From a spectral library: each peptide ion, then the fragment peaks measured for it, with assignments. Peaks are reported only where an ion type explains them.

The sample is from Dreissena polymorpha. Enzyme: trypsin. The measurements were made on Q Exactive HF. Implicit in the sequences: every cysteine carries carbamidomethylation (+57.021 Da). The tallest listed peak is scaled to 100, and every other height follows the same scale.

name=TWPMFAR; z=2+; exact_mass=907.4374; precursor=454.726
621.32 100.0 <y5>
260.14 60.8 <a2>
70.07 30.2 <P immonium>
175.12 18.5 <y1>
524.27 17.4 <y4>
393.22 16.8 <y3>
288.13 16.0 <b2>
229.10 12.7 <internal PM>
201.11 11.5 <internal PM-CO>
311.16 11.5 <y5(2+)>
74.06 9.4 <a1>
159.09 8.8 <W immonium>
376.17 6.1 <internal PMF>
604.29 5.9 <y5-NH3>
120.08 5.3 <F immonium>
229.13 2.2 <y2-NH3>
219.11 2.0 <internal FA>
447.20 1.7 <internal PMFA>
158.09 1.5 <y1-NH3>
246.16 1.5 <y2>
Reliability: 99%

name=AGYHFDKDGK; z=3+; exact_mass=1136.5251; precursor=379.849
110.07 100.0 <H immonium>
129.10 70.2 <y1-H2O>
84.08 63.0 <K-NH3 immonium>
204.13 41.8 <y2>
136.08 37.6 <Y immonium>
358.15 18.4 <internal GYH>
709.35 18.1 <y6>
423.71 17.5 <y7(2+)>
130.09 13.1 <y1-NH3>
319.16 12.9 <y3>
120.08 12.2 <F immonium>
301.13 11.2 <internal YH>
129.07 11.1 <b2>
101.07 10.6 <a2>
257.14 10.1 <internal HF-CO>
562.28 10.1 <y5>
147.11 9.8 <y1>
285.13 9.7 <internal HF>
414.70 9.4 <y7-H2O(2+)>
506.23 5.7 <internal FDKD>
186.12 5.5 <y2-H2O>
447.26 5.3 <y4>
244.13 5.2 <internal DK>
691.34 4.2 <y6-H2O>
533.75 3.9 <y9(2+)>
273.13 3.9 <y5-NH3(2+)>
400.16 3.8 <internal HFD>
Reliability: 99%

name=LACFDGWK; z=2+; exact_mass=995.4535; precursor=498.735
86.10 100.0 <L/I immonium>
157.13 29.5 <a2>
147.11 19.5 <y1>
159.09 19.1 <W immonium>
133.04 17.2 <C(cam) immonium>
390.21 16.7 <y3>
120.08 15.3 <F immonium>
129.10 14.3 <y1-H2O>
333.19 13.6 <y2>
812.34 12.6 <y6>
883.37 11.0 <y7>
130.09 10.9 <y1-NH3>
185.13 10.5 <b2>
84.08 10.0 <K-NH3 immonium>
652.31 9.2 <y5>
505.24 7.5 <y4>
88.04 6.9 <D immonium>
316.17 3.3 <y2-NH3>
232.08 3.2 <internal AC>
480.15 3.2 <internal CFDG>
423.14 2.9 <internal CFD>
244.11 1.6 <internal GW>
345.16 1.4 <b3>
Reliability: 99%

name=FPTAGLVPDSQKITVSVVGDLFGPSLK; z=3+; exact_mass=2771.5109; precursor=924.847
1218.67 100.0 <y12>
933.51 82.7 <y9>
1418.80 81.9 <y14>
1032.57 77.3 <y10>
686.39 66.6 <b7>
501.30 61.1 <y5>
761.46 48.0 <y7>
444.28 46.1 <y4>
648.37 45.8 <y6>
556.28 45.0 <internal PDSQK>
587.32 38.6 <b6>
440.25 34.5 <internal PTAGL>
217.13 33.5 <a2>
1532.87 32.4 <y15 13C>
1317.74 31.5 <y13>
1131.64 30.2 <y11>
658.39 29.9 <a7>
539.32 29.0 <internal PTAGLV>
669.36 28.1 <b13-NH3(2+)>
245.13 27.7 <b2>
428.18 24.8 <internal PDSQ>
1531.87 23.4 <y15>
559.32 22.0 <a6>
346.18 21.9 <b3>
2087.11 11.8 <y20>
252.13 11.7 <internal PTA-H2O>
668.38 11.0 <b7-H2O>
417.21 10.7 <b4>
270.14 10.6 <internal PTA>
327.17 10.0 <internal PTAG>
242.15 9.7 <y5-H2O(2+)>
199.11 8.9 <internal PT>
1093.60 8.8 <y21(2+)>
341.22 8.6 <internal AGLV>
1113.57 8.3 <b11>
399.20 8.0 <b4-H2O>
1044.08 8.0 <y20(2+)>
1095.53 7.6 <b11-H2O>
257.16 7.6 <internal QK>
260.20 7.2 <y2>
201.12 6.8 <internal TV>
474.23 6.3 <b5>
Reliability: 99%

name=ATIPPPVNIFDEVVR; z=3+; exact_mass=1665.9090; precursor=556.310
764.39 100.0 <y6>
617.32 84.9 <y5>
642.85 65.6 <y11(2+)>
502.30 61.7 <y4>
120.08 60.8 <F immonium>
505.28 41.8 <internal PPPVN>
1187.64 38.5 <y10>
175.12 34.2 <y1>
991.52 31.8 <y8>
268.17 29.0 <b3-H2O>
373.26 23.4 <y3>
391.24 21.9 <internal PPPV>
877.48 21.6 <y7>
155.08 16.8 <b2-H2O>
173.09 16.2 <b2>
408.22 15.8 <internal PPVN>
169.13 14.5 <internal PV-CO>
195.11 13.3 <internal PP>
480.28 12.5 <b5>
1284.70 12.5 <y11>
145.10 12.2 <a2>
1090.59 12.0 <y9>
311.17 11.0 <internal PVN>
257.16 10.9 <y2-NH3>
691.38 9.4 <y12(2+)>
197.13 9.0 <internal PV>
790.45 8.4 <b8>
274.19 7.8 <y2>
392.14 7.6 <internal FDE>
245.08 6.8 <internal DE>
594.33 6.7 <y10(2+)>
772.44 4.1 <b8-H2O>
158.09 4.1 <y1-NH3>
294.18 4.1 <internal PPV>
167.12 3.9 <internal PP-CO>
521.31 3.9 <internal PPVNI>
344.15 3.9 <internal DEV>
263.10 3.8 <internal FD>
462.27 3.6 <b5-H2O>
1170.61 3.2 <y10-NH3>
382.70 2.6 <y6(2+)>
577.33 2.6 <b6>
Reliability: 99%